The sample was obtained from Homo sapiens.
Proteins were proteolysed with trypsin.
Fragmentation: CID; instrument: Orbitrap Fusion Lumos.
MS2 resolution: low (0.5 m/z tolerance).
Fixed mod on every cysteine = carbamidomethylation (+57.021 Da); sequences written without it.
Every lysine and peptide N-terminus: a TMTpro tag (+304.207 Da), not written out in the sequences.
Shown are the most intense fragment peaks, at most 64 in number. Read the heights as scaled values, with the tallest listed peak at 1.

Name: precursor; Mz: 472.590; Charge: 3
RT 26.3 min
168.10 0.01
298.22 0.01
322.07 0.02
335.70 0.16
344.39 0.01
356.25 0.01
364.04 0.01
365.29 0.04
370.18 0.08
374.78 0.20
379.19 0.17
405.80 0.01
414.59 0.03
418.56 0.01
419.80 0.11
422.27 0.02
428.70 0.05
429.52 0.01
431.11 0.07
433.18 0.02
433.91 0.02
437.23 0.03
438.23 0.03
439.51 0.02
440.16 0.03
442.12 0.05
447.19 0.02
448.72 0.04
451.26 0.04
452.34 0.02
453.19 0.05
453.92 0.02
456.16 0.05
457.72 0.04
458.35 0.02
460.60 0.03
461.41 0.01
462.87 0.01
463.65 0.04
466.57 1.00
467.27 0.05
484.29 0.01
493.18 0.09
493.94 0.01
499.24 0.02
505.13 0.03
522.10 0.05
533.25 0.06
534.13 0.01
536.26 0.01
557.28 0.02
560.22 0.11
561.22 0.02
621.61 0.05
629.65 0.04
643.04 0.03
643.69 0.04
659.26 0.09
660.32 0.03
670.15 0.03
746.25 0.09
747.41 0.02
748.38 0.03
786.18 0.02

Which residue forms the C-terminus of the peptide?
Residue: arginine (R).

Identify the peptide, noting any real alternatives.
{"VEHSVEGAQR": "99%"}

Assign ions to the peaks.
431.11 is y4 | 560.22 is y5 +E | 659.26 is y6 +V | 746.25 is y7 +S | 442.12 is y8++ +H | 533.25 is b2 +VE | 335.70 is b3++ +H | 379.19 is b4++ +S | 428.70 is b5++ +V | 493.18 is b6++ +E | 419.80 is b5-H2O++ | 466.57 is prec-H2O+++ | 534.13 is b2 M+1 | 561.22 is y5 M+1 | 660.32 is y6 M+1 | 747.41 is y7 M+1

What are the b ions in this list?
b2, b3, b4, b5 and b6.